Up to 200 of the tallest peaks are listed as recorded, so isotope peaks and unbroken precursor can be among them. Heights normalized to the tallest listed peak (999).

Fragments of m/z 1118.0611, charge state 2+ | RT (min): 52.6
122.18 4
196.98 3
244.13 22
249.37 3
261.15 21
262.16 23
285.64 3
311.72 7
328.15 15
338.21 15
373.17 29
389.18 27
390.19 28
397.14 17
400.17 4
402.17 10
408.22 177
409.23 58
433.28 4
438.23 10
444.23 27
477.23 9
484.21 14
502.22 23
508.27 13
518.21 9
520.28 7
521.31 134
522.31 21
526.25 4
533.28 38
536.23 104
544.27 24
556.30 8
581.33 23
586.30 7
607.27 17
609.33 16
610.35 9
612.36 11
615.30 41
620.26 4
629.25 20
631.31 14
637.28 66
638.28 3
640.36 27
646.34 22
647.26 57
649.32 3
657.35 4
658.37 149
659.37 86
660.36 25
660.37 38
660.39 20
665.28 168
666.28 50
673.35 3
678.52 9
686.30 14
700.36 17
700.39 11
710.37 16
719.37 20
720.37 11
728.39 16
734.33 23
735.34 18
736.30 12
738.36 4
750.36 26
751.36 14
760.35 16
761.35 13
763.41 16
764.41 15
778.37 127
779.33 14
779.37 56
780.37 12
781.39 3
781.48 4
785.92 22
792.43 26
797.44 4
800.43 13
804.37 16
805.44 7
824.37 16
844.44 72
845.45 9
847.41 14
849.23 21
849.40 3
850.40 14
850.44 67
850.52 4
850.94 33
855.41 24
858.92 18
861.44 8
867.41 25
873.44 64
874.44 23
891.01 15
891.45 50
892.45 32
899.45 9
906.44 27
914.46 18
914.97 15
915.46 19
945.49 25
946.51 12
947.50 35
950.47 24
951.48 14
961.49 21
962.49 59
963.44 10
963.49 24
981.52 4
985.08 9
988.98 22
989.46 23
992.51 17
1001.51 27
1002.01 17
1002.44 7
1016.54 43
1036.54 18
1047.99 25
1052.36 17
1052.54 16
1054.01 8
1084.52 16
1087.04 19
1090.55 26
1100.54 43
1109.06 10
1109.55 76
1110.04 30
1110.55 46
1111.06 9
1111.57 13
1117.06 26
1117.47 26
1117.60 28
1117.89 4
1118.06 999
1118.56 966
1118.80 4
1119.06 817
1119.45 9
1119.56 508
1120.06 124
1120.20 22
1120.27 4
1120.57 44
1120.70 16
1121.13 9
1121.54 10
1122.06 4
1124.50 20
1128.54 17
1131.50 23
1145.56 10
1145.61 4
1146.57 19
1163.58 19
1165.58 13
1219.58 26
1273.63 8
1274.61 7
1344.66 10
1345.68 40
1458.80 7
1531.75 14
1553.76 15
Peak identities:
y2 +NK: 261.15
y3 +F: 408.22
y4 +I: 521.31
y5 +H: 658.37
y6 +W: 844.44
y7 +T: 945.49
y8 +A: 1016.54
y9 +E: 1145.56
y10 +Q: 1273.63
y11 +A: 1344.66
y13^2 +LL: 785.92
y14^2 +E: 850.44
y16^2 +AE: 950.47
y18^2 +AT: 1036.54
b5: 536.23
b6 +E: 665.28
b7 +L: 778.37
b8 +L: 891.45
b9 +A: 962.49
b10 +Q: 1090.55
b11 +E: 1219.58
b16^2: 914.46
y2-NH3: 244.13
y9-NH3: 1128.54
y15-NH3^2: 906.44
y17-NH3^2: 992.51
b4-H2O: 389.18
b5-H2O: 518.21
b6-H2O: 647.26
b7-H2O: 760.35
b8-H2O: 873.44
b15-NH3^2: 849.40
a6: 637.28
a7: 750.36
precursor-H2O^2: 1109.06
precursor-NH3^2: 1109.55
precursor^2: 1118.06
internal ATAE: 373.17
y3 isotope: 409.23
y5 isotope: 659.37
y5 2nd isotope: 660.37
b6 isotope: 666.28
a7 isotope: 751.36
b7-H2O isotope: 761.35
b7 isotope: 779.37
b7 2nd isotope: 780.37
y6 isotope: 845.45
y14^2 isotope: 850.94
b8-H2O isotope: 874.44
b8 isotope: 892.45
b16^2 isotope: 914.97
b16^2 2nd isotope: 915.46
b9 isotope: 963.49
precursor-NH3^2 isotope: 1110.04
precursor-NH3^2 2nd isotope: 1110.55
precursor^2 isotope: 1118.56
precursor^2 2nd isotope: 1119.06
precursor^2 3rd isotope: 1119.56
Hits:
- YATAEELLAQEATWHIFNK (0.99)
PTMs: none; Chemical formula: C103H151N25O31; Precursor error: +3.1 ppm; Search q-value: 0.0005; Protein match: Lipoprotein (E1J06_13170, A0AAX2R576); Measured neutral mass: 2234.108 Da; Residues the ladder does not order: A2-T3, A4-E5, N18-K19

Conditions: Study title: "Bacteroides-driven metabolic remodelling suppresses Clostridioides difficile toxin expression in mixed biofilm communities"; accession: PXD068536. The sample was taken from Phocaeicola dorei CL02T00C15. Conditions of this sample: strain: CL02T00C15; medium: SAB+ broth. The peptides come from proteins digested with trypsin. For these measurements the instrument was timsTOF Pro.